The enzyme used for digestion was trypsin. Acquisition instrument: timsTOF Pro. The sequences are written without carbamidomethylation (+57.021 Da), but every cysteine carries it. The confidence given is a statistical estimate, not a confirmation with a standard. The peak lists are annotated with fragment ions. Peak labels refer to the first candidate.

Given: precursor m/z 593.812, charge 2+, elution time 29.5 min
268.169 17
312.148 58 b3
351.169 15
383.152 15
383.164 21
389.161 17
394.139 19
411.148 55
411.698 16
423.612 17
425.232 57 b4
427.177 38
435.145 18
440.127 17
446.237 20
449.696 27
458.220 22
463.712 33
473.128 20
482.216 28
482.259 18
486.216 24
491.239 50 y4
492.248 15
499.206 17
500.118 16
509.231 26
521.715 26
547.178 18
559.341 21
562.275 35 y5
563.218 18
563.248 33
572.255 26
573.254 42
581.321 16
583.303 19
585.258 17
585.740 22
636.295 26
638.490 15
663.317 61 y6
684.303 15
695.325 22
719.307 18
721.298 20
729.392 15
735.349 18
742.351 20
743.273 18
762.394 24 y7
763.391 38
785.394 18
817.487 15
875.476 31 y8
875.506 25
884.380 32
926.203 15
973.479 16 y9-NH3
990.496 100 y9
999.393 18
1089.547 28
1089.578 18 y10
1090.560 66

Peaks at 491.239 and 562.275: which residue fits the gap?
Spacing 71.036 -> alanine (A), residue mass 71.037.

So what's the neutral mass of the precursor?
1185.609 Da, the result of (m/z minus 1.00728) times 2.

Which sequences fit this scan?
* PVDLVTATDQK, 0.99

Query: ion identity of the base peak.
m/z 990.496, ion y9, the last 9 residues (DLVTATDQK), charge 1+.

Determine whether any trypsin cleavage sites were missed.
No.

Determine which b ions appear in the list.
b3 and b4.